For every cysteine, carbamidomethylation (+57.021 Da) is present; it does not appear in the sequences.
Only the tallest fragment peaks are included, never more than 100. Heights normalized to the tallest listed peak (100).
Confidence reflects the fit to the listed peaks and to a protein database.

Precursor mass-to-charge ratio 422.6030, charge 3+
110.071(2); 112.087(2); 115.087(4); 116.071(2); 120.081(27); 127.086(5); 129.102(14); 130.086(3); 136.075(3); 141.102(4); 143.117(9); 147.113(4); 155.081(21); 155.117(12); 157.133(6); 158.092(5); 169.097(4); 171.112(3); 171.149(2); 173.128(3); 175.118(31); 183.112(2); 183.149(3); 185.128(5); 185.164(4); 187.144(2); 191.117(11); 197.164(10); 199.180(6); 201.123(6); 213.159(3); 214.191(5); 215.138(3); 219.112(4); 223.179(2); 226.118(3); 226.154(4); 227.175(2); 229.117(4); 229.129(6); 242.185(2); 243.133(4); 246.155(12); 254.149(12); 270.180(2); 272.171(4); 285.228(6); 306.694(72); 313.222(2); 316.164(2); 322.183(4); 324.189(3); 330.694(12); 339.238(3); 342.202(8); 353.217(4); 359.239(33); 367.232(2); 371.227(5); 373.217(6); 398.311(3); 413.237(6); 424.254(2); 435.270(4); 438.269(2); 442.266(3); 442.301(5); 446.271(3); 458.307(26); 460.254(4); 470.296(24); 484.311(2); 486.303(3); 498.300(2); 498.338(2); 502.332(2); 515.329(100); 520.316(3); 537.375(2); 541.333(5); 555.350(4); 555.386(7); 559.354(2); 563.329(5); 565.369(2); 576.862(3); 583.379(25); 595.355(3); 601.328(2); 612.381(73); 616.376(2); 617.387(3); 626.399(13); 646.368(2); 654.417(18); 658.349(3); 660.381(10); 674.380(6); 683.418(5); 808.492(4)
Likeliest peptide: KIEVLAPGVIAR, 99%
Error: +0.4 ppm
Share of listed intensity explained: 68%
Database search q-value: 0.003
Observed mass: 1264.787 Da
Order not shown by the fragments: K1-I2
Identified fragments:
112.087	imm. R-NH3
127.086	internal PG-CO
141.102	internal AP-CO
155.081	internal PG
157.133	internal LA-CO
158.092	y1-NH3
169.097	internal AP
175.118	y1
185.128	internal LA
185.164	internal VL-CO
201.123	internal EV-CO
213.159	internal VL
214.191	a2
215.138	internal IE-CO
226.118	internal APG
229.117	internal EV
229.129	y2-NH3
242.185	b2
243.133	internal IE
246.155	y2
254.149	internal PGV
270.180	internal GVI
306.694	y6(2+)
324.189	internal IEV-H2O
342.202	internal IEV
353.217	b3-H2O
359.239	y3
367.232	b7-H2O(2+)
371.227	b3
413.237	internal EVLA
438.269	internal PGVIA
442.301	a4
458.307	y4
470.296	b4
498.300	y5-NH3
515.329	y5
555.386	a5
565.369	b5-H2O
583.379	b5
595.355	y6-NH3
612.381	y6
654.417	b6
683.418	y7
808.492	b8

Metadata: Recorded for this sample: organism: Homo sapiens; material: ancient dental calculus; protein fraction: insoluble (GuHCl). Cleaved with trypsin.